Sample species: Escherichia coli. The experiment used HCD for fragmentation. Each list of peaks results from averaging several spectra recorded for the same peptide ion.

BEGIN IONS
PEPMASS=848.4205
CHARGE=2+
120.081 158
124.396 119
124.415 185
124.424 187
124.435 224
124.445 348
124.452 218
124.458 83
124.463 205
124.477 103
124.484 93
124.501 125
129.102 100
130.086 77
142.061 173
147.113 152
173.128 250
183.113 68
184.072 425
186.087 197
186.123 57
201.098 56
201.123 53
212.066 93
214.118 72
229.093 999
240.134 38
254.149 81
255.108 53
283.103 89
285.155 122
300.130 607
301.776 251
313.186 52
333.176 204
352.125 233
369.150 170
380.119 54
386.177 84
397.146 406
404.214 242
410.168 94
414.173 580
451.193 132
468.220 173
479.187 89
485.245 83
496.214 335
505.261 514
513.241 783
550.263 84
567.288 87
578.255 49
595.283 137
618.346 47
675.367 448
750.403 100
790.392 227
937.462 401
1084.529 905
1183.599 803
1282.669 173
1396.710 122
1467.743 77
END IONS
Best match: [Carbamidomethyl]-GNANVVFFDGITAGEK
Estimated confidence: 99%
Modifications: carbamidomethylation on the N-terminus
Backbone bonds with an ion: 13 of 15
Residues the ladder does not order: G1-N2, G14-E15
Ion assignments:
imm(F)	120.08
y_1-H2O	129.10
y_1-NH3	130.09
y_1	147.11
NA internal	186.09
NV-CO internal	186.12
a_2	201.10
b_2-NH3	212.07
NV internal	214.12
b_2	229.09
b_3-NH3	283.10
ANV internal	285.16
b_3	300.13
NVV internal	313.19
y_3	333.18
a_4	386.18
b_4-NH3	397.15
y_4	404.21
FFD internal	410.17
b_4	414.17
a_5	485.25
b_5-NH3	496.21
y_5	505.26
b_5	513.24
b_6-NH3	595.28
y_6	618.35
y_7	675.37
y_8	790.39
y_9	937.46
y_10	1084.53
y_11	1183.60
y_12	1282.67
y_13	1396.71
y_14	1467.74